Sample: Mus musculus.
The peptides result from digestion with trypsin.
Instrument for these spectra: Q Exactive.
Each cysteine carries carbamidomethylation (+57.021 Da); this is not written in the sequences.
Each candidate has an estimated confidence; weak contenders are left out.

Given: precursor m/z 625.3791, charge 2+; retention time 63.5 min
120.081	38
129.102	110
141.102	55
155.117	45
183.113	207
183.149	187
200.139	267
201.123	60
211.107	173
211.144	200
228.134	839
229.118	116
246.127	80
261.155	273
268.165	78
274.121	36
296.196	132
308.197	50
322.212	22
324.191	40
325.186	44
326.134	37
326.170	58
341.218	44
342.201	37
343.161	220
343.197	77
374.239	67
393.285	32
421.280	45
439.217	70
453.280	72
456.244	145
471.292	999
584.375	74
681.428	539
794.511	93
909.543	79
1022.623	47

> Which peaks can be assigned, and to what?
261.16	y(3)
374.24	y(4)
471.29	y(5)
584.38	y(6)
681.43	y(7)
794.51	y(8)
909.54	y(9)
1022.62	y(10)
228.13	b(2)
341.22	b(3)
456.24	b(4)
129.10	y(1)-H2O
211.11	b(2)-NH3
324.19	b(3)-NH3
439.22	b(4)-NH3
200.14	a(2)
183.15	int(IP-CO)
201.12	int(ID-CO)
211.14	int(IP)
229.12	int(ID)
268.17	int(PLG)
308.20	int(PLP)
325.19	int(PLGG)
326.17	int(DIP)
342.20	int(IDI)
343.16	int(NID)
421.28	int(IPLP)

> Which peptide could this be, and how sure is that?
INIDIPLPLGGK - 99%

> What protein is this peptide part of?
Apolipoprotein B-100 (Apob, E9Q414), residues 1294 to 1305.

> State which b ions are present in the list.
b2, b3 and b4.

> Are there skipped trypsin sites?
The peptide contains none.